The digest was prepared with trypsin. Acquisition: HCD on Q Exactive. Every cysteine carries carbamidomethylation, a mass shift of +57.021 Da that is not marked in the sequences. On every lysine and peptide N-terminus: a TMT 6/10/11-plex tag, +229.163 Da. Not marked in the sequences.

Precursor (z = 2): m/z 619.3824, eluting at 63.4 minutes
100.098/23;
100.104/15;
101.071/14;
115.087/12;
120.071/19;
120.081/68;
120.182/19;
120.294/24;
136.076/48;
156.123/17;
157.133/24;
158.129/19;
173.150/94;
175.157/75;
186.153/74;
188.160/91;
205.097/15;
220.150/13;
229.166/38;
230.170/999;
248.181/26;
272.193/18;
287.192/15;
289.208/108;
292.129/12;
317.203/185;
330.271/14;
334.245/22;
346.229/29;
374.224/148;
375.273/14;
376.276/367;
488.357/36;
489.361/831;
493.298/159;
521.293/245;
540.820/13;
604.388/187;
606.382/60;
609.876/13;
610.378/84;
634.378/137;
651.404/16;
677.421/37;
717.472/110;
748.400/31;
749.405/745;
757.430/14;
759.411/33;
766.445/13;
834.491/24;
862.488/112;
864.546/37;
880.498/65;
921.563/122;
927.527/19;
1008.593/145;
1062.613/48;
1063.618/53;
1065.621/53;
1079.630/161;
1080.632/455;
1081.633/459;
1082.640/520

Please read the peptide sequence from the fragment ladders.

The 2+ precursor at m/z 619.3824 corresponds to a neutral mass of 1236.750 Da.

Beginning at water plus a proton (19.018), read the y ions from the C-terminus:
y1 376.276: +357.258 = K(+229.16)
y2 489.361: +113.085 = L/I
y3 604.388: +115.027 = D
y4 717.472: +113.084 = L/I
y5 864.546: +147.074 = F
y6 921.563: +57.017 = G
The whole peptide (MH+) lies 316.19 above the last y ion, matching S with the terminal +229.16

In the b series, reading runs from the N-terminus and begins at a proton (1.007):
b1 317.203: +316.196 = S with the terminal +229.16
b2 374.224: +57.021 = G
b3 521.293: +147.069 = F
b4 634.378: +113.085 = L/I
b5 749.405: +115.027 = D
b6 862.488: +113.083 = L/I
Interval from the last b ion to the full peptide (MH+ less H2O): 357.26 = K(+229.16)

SGFLDLK matches; calculated mass 1236.748 Da. The ladders do not distinguish L from I.

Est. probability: 0.95
Fragment matches: 376.276 (y1), 489.361 (y2), 604.388 (y3), 717.472 (y4), 864.546 (y5), 921.563 (y6), 317.203 (b1), 374.224 (b2), 521.293 (b3), 634.378 (b4), 749.405 (b5), 862.488 (b6), 289.208 (a1), 346.229 (a2), 493.298 (a3), 606.382 (a4), 834.491 (a6), 610.378 (prec-H2O^2+), 205.097 (internal GF), 120.081 (imm F), 230.170 (cleaved tag)